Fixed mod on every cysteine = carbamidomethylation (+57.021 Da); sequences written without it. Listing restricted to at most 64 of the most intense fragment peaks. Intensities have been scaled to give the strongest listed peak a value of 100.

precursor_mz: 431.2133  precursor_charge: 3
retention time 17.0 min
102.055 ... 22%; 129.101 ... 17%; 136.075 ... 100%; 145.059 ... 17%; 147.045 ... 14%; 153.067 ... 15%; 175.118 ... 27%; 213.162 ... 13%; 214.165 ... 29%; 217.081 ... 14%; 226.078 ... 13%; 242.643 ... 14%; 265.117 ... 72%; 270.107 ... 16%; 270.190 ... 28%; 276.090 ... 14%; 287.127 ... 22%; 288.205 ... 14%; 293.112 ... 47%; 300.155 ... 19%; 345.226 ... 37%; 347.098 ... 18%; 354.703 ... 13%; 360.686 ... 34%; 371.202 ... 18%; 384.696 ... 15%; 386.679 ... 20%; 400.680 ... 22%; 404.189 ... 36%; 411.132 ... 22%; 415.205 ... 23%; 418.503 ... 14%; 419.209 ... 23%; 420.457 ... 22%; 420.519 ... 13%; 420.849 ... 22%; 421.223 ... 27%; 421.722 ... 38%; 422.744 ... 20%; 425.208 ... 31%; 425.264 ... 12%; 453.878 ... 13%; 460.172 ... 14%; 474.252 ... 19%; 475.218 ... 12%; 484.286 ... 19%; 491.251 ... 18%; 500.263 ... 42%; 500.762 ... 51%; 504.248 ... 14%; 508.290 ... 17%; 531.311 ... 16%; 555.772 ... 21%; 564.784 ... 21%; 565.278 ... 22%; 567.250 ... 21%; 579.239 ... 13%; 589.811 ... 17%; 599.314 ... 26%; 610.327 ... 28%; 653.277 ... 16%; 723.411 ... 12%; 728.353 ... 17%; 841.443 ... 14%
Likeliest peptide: YESALEDLHSK
Est. probability: 90%
Mods: none
Chemical formula: C56H86N14O21
Calculated monoisotopic mass: 1290.6092 Da
Precursor mass error: +6.9 ppm
Share of listed intensity explained: 39%
Bond coverage: 7 of 10
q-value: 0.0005
Protein: Aldehyde oxidase (AOX1, Q06278)
Residues: 549-559
Observed mass: 1290.618 Da
Order not shown by the fragments: S3-A4, H9-K11
Peak annotations: 102.055 immonium E | 129.101 y_1-H2O+ | 136.075 immonium Y | 242.643 y_4++ | 265.117 a_2+ | 293.112 b_2+ | 371.202 y_3+ | 421.223 y_7++ | 425.208 precursor-H2O+++ | 484.286 y_4+ | 491.251 y_9-H2O++ | 500.263 y_9++ | 500.762 y_9++ M+1 | 555.772 y_10-H2O++ | 564.784 y_10++ | 599.314 y_5+ | 728.353 y_6+ | 841.443 y_7+

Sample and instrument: Organism: Homo sapiens. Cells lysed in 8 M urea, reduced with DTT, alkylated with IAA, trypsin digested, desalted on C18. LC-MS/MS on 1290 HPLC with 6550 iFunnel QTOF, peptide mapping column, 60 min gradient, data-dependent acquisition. Sample details: strain: HepaRG; material: differentiated HepaRG cells; genotype: vector control. Digestion of the proteins employed trypsin. Which instrument? 6550 iFunnel Q-TOF LC/MS.